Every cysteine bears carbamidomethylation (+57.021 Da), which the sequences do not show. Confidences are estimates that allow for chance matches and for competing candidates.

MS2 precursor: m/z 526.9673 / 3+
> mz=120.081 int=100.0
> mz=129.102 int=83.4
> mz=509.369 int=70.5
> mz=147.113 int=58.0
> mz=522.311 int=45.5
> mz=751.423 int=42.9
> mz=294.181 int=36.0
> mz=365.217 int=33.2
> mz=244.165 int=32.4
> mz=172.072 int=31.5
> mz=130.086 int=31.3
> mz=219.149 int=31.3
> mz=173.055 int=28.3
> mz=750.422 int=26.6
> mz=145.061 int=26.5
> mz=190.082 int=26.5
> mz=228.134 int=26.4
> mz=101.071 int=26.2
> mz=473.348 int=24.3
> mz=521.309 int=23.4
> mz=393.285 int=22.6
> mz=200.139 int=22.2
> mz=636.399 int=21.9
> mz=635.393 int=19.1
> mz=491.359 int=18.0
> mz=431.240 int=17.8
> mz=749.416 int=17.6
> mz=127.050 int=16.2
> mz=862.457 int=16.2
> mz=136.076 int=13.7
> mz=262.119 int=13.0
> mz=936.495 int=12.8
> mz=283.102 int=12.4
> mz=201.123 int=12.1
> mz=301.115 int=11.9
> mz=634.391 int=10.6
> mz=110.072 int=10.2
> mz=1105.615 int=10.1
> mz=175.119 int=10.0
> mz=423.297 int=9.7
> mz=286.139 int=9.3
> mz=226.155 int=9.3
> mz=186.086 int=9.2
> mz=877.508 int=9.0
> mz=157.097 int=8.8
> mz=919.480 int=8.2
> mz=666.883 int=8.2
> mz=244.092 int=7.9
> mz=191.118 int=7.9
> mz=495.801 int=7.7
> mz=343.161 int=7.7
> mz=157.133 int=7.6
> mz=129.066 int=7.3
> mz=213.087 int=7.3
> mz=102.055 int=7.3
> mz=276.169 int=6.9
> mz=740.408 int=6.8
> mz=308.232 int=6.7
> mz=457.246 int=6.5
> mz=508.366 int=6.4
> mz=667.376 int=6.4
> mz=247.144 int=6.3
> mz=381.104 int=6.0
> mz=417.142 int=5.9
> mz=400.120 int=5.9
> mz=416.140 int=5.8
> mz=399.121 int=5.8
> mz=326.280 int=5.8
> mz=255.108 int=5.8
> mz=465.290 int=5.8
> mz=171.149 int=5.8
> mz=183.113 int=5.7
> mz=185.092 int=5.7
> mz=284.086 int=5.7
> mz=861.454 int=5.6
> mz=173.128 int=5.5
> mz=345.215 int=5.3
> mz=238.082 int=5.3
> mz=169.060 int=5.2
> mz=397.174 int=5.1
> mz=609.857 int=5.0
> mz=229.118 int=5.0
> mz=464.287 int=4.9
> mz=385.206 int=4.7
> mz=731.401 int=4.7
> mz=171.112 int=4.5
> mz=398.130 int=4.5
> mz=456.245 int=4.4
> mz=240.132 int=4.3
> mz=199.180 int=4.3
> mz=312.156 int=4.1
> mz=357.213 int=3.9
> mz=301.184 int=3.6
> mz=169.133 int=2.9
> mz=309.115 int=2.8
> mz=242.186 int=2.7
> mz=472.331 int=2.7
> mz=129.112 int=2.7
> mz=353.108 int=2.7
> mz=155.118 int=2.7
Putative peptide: VFNIDLKEKFTPK
Confidence in the match: 99%
Close rivals: none
Chemical formula: C75H119N17O20 | Theoretical neutral mass: 1577.8817 Da | Bond coverage: 10 of 12 | Protein match: Gamma-interferon-inducible protein 16 (IFI16, Q16666) | Protein's organism: Homo sapiens | Order not shown by the fragments: E8-F10
Matched peaks: 102.055 is Imm-E, 120.081 is Imm-F, 129.102 is y1-H2O, 130.086 is y1-NH3, 147.113 is y1, 219.149 is a2, 226.155 is y2-H2O, 244.165 is y2, 247.144 is b2, 343.161 is NID internal, 345.215 is y3, 357.213 is DLK internal, 456.245 is NIDL internal, 457.246 is b4-NH3, 495.801 is y8^2, 609.857 is y10^2, 666.883 is y11^2, 731.401 is y6-H2O, 740.408 is y12^2, 749.416 is y6, 877.508 is y7, 1105.615 is y9

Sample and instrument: In terms of species, the sample is from Homo sapiens. Recorded for this sample: material: peripheral blood mononuclear cells; treatment: inflammatory stimulation; extract: nuclear proteins; method: Q Exactive LC-MS/MS. Enzymatic digestion was performed using trypsin. The technique used to fragment the peptides was HCD.